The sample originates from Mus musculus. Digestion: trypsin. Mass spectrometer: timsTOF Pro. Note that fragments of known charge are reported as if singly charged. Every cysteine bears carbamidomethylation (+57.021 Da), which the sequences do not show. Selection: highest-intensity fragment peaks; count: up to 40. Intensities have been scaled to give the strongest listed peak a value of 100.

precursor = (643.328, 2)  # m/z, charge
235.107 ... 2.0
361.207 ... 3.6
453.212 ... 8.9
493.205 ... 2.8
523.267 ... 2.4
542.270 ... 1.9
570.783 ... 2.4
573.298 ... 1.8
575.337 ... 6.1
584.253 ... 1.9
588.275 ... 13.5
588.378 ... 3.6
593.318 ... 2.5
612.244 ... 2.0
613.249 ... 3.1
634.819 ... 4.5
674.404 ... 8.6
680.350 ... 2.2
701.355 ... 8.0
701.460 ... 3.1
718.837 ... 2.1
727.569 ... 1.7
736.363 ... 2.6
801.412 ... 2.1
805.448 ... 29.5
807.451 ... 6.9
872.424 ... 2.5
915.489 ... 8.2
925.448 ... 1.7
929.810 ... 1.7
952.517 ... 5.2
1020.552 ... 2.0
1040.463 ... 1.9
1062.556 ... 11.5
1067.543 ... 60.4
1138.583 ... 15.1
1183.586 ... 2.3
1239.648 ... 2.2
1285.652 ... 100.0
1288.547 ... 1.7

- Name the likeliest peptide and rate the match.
  FADFMVK[+86.0368]DVK (90%)

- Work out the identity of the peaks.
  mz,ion
1285.652,prec
1067.543,y8
805.448,y6
1138.583,y9
674.404,y5
575.337,y4
952.517,y7
634.819,prec-NH3++
361.207,y3
612.244,b5
1040.463,b8
584.253,a5
925.448,b7

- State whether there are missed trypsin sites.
  Zero missed sites.

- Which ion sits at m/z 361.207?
  The signal at m/z 361.207 is annotated y3: the last 3 residues (DVK), charge 1+.

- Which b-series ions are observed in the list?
  b5, b7 and b8.